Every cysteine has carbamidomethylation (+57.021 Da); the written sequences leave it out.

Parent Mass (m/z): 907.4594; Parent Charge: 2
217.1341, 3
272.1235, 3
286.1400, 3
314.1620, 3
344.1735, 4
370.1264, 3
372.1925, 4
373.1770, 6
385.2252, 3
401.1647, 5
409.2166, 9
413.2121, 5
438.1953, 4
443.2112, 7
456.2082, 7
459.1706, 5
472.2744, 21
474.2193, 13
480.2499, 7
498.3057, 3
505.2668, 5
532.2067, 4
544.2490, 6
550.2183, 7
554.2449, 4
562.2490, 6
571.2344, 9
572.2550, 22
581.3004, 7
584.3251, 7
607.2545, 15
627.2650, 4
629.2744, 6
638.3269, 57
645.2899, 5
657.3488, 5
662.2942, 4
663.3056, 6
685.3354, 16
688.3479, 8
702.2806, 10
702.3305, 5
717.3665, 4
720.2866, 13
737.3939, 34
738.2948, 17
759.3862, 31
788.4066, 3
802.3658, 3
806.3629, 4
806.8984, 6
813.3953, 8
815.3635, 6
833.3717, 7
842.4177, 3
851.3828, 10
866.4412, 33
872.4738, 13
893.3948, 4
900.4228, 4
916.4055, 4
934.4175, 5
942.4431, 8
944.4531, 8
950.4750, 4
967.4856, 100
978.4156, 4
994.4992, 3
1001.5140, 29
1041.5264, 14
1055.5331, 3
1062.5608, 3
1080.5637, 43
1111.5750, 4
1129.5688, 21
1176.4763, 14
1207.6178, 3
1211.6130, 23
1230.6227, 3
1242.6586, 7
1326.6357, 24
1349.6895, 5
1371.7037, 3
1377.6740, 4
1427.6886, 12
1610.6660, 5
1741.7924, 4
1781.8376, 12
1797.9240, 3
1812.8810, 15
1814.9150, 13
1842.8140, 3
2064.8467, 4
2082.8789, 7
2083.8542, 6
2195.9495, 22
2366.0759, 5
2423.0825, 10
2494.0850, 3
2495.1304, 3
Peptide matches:
1. AIEEELQEIASEPIDK | 99%
Molecular formula: C78H128N18O31; Calculated mass: 1812.8993 Da; Mass error: +2.7 ppm; Intensity explained: 20%; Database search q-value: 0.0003; Measured neutral mass: 1812.904 Da; Stretches of unproven order: A1-E4, S11-E12, P13-K16
Interpreted peaks: 443.2112: b4 | 472.2744: y4 | 554.2449: b5-H2O | 572.2550: b5 | 685.3354: b6 | 688.3479: y6 | 759.3862: y7 | 813.3953: b7 | 872.4738: y8 | 942.4431: b8 | 1001.5140: y9 | 1055.5331: b9 | 1111.5750: y10-H2O | 1129.5688: y10 | 1242.6586: y11 | 1371.7037: y12

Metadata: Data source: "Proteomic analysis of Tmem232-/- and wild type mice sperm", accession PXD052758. Source organism: Mus musculus. Experimental condition: material: sperm from caudal epididymis; time: 8 weeks old; multiplexed genotypes: Tmem232 knockout and wild type. Protein digestion was performed with trypsin. The peptides were measured on timsTOF Pro. Processing: isotope clusters collapsed and converted to charge 1; other peaks left as measured.